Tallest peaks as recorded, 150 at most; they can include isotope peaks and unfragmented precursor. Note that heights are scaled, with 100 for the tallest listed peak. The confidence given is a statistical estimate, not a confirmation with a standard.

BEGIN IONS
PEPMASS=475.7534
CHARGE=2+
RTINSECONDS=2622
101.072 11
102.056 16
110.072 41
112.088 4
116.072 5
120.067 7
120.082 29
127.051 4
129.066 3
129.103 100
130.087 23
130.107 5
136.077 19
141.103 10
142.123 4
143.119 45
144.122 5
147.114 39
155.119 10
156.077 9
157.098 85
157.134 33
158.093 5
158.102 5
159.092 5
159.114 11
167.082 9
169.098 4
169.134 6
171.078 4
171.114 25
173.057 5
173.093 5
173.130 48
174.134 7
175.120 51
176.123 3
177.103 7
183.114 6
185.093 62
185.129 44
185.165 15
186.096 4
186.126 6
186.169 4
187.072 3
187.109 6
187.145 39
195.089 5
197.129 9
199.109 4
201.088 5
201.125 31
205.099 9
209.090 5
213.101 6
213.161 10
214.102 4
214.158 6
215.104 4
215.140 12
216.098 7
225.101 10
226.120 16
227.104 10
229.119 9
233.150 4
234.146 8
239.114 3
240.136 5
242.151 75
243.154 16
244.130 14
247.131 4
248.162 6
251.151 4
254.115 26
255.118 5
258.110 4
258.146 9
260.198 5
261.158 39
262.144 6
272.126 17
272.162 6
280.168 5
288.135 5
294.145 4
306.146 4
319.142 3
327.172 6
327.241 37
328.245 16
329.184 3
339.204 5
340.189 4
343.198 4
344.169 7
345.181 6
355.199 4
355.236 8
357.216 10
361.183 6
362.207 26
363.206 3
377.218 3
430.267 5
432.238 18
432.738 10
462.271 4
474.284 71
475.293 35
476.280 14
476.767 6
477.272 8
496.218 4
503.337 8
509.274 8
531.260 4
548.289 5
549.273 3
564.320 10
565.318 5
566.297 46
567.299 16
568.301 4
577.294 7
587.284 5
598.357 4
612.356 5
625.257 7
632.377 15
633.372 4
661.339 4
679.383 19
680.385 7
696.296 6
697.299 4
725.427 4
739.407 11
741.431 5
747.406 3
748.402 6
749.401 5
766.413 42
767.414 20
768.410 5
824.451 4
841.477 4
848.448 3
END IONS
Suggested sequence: SPSIGFTNK
Conf.: 99%
PTMs: none
Formula: C42H67N11O14
Explained intensity: 37%
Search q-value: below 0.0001
Source protein: E2 ubiquitin-conjugating protein (UBC8, Q59T91)
Protein positions: 63-71
Neutral mass: 949.492 Da
Order not fixed by the main ion series: none
Ions assigned:
imm. F 120.08
y1-H2O 129.10
y1-NH3 130.09
y1-H2O M+1 130.11
y1 147.11
a2 157.10
a2 M+1 158.10
b2-H2O 167.08
b2 185.09
b2 M+1 186.10
internal-SIG-H2O 240.14
a3 244.13
b3-H2O 254.12
b3-H2O M+1 255.12
internal-SIG 258.15
y2 261.16
b3 272.13
internal-GFT-H2O 288.14
internal-GFT 306.15
y3-NH3 345.18
internal-PSIG 355.20
y3 362.21
y8++ 432.24
y8++ M+1 432.74
y4 509.27
y5-H2O 548.29
y5-NH3 549.27
y5 566.30
y5 M+1 567.30
y5 M+2 568.30
y6 679.38
y6 M+1 680.39
y7-H2O 748.40
y7-H2O M+1 749.40
y7 766.41
y7 M+1 767.41

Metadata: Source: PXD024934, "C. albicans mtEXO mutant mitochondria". Organism of origin: Candida albicans. Experimental condition: material: isolated mitochondria; extract: FASP trypsin digest. Peptides were generated by digestion with trypsin. The instrument was LTQ Orbitrap Elite, and the fragmentation method was HCD.